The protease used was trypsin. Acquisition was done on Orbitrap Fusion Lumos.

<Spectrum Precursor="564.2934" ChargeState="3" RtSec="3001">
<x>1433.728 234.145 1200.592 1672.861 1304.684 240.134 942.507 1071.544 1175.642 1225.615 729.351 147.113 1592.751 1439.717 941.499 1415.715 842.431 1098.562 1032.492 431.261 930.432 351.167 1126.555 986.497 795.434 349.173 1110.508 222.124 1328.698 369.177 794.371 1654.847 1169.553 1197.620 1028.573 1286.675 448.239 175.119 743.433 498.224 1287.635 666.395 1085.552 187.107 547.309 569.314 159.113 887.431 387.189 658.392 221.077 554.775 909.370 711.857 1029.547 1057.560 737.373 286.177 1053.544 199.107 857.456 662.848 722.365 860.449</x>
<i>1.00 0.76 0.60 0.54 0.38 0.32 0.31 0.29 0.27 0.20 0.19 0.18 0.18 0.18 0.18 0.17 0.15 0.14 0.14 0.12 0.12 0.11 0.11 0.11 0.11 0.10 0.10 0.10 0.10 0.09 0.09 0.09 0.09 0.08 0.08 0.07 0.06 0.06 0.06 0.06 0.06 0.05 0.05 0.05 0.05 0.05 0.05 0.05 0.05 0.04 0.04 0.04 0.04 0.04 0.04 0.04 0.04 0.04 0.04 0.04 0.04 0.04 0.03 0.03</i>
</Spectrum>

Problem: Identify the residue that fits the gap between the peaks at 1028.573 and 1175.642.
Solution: The two peaks differ by 147.069; this matches phenylalanine (F), residue mass 147.068.

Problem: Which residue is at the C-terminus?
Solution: Lysine (K).

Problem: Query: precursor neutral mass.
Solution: 1689.858 Da, from (m/z − 1.00728) × 3.

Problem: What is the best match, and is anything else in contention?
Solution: EKEEFERPVVVDSK
Certainty: almost certain, 99%

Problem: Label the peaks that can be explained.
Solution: y12 (1433.728), y2 (234.145), y11 (1304.684), b2-H2O (240.134), y10 (1175.642), b10-H2O (1225.615), y1 (147.113), b12-H2O (1439.717), y12-H2O (1415.715), b7-H2O (930.432), b9-H2O (1126.555), y3 (349.173), b3-H2O (369.177), y9 (1028.573), y11-H2O (1286.675), y4 (448.239), y7 (743.433), b4-H2O (498.224), y5 (547.309), b3 (387.189), b11-H2O(2+) (662.848)

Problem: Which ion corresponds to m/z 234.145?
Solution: The ion y2 accounts for m/z 234.145: the last 2 residues (SK), charge 1+.

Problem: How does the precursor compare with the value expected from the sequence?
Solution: The expected m/z is 564.2931, making the error +0.6 ppm.